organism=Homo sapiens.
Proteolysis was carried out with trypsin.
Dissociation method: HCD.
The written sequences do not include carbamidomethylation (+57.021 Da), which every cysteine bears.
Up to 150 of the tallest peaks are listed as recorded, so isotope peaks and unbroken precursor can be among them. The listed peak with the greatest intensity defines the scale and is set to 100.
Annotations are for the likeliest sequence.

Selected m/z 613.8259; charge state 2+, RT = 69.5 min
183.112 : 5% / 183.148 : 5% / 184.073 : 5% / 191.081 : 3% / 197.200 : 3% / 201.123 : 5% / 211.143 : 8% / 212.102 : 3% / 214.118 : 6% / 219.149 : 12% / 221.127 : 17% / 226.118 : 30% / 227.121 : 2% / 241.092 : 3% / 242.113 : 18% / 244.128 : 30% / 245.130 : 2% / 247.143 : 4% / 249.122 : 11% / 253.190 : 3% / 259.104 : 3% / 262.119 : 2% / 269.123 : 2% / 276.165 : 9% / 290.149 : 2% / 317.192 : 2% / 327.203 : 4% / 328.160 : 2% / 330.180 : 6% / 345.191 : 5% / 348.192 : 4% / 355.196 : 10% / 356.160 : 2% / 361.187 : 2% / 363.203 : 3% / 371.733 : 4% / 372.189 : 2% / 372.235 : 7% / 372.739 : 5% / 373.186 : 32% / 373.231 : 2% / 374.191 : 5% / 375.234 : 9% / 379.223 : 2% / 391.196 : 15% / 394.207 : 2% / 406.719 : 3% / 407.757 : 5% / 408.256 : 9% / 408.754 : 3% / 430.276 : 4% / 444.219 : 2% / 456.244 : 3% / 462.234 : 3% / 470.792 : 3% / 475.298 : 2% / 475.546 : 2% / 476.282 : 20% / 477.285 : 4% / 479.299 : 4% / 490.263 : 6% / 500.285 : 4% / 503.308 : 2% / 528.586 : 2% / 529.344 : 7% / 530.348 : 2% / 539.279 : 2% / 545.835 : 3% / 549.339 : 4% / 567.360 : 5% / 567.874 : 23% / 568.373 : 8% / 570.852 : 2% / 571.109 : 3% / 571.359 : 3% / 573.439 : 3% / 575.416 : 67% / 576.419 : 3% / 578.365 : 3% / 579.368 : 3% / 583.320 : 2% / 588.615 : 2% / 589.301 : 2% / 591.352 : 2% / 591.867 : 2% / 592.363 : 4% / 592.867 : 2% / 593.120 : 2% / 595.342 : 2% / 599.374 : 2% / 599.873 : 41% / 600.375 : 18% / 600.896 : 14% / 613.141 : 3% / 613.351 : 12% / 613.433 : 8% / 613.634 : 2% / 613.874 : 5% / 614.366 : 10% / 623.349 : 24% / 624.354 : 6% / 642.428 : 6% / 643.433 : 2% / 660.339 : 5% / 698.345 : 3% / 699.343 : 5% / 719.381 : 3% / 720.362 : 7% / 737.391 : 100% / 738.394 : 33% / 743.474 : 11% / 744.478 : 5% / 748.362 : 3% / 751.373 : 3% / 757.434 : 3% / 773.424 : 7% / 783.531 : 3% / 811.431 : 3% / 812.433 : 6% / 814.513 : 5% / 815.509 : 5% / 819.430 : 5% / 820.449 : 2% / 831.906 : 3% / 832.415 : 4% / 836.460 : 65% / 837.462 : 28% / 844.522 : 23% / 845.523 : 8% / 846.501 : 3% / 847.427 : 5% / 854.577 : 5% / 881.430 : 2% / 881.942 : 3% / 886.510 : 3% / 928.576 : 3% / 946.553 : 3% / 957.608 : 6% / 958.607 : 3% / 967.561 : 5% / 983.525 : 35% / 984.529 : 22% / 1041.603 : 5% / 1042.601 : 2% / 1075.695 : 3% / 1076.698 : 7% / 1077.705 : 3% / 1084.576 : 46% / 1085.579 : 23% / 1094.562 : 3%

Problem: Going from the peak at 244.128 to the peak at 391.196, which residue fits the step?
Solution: The spacing of 147.068 matches phenylalanine (F), whose residue mass is 147.068.

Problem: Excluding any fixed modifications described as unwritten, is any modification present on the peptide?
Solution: Modified: yes (carbamylation on the N-terminus).

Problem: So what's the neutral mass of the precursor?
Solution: 1225.637 Da, where the mass equals 2 times (m/z − 1.00728).

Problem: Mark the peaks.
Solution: y2+ +TR (276.165); y3+ +V (375.234); y4+ +T (476.282); y5+ +F (623.349); y6+ +N (737.391); y7+ +V (836.460); y8+ +F (983.525); y9+ +T (1084.576); b2+ +(carb)-VT (244.128); b3+ +F (391.196); b4+ +V (490.263); b6+ +NF (751.373); y6-H2O+ (719.381); y6-NH3+ (720.362); y7-NH3+ (819.430); b2-H2O+ (226.118); b3-H2O+ (373.186); a3+ (363.203); int. TV-H2O (183.112); int. TV (201.123); int. VN (214.118); int. FV-CO (219.149); int. TF-CO (221.127); int. FV (247.143); int. TF (249.122); int. NF (262.119); int. TFV-H2O (330.180); int. TFV (348.192); int. FVN (361.187); int. TFVN (462.234); b2-H2O+ M+1 (227.121); b2+ M+1 (245.130); b3-H2O+ M+1 (374.191); y4+ M+1 (477.285); y5+ M+1 (624.354); y6+ M+1 (738.394); y7+ M+1 (837.462); y8+ M+1 (984.529); y9+ M+1 (1085.579)

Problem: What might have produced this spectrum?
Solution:
1) (carb)-VTFVNFTVTR	99%

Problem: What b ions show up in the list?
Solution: b2, b3, b4 and b6.

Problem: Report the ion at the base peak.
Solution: The peak at m/z 737.391 belongs to y6+, i.e. the last 6 residues (NFTVTR), charge 1+.